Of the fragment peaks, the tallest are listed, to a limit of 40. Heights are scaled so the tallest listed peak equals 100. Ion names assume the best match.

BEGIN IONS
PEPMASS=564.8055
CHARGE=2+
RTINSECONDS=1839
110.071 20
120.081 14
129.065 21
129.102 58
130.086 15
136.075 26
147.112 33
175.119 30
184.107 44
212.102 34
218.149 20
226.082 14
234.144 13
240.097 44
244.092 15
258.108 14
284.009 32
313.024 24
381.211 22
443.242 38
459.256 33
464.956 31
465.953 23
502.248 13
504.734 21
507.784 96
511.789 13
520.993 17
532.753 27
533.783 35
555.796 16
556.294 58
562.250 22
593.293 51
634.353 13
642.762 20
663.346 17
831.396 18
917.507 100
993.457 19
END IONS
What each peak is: imm(F) (120.081), y1-H2O (129.102), y1-NH3 (130.086), y1 (147.112), a2 (184.107), b2 (212.102), y2 (234.144), y3 (381.211), y8^2+ (459.256), y9^2+ (507.784), p-H2O^2+ (555.796), p-NH3^2+ (556.294), y5 (593.293), PPVKPD internal (634.353), y8 (917.507)
Best match: NPPVKPDFSK
ID confidence: 99%
Lower-ranked matches: none
Molecular formula: C52H81N13O15
Calculated monoisotopic mass: 1127.5975 Da
Mass error: -0.9 ppm
Share of listed intensity explained: 51%
Bonds covered: 6 of 9
From protein: Histone chaperone ASF1A (ASF1A, Q9Y294)
Residues whose order the peaks leave open: P3-K5, P6-D7

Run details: The biological material was derived from Homo sapiens. The fragments were produced by HCD.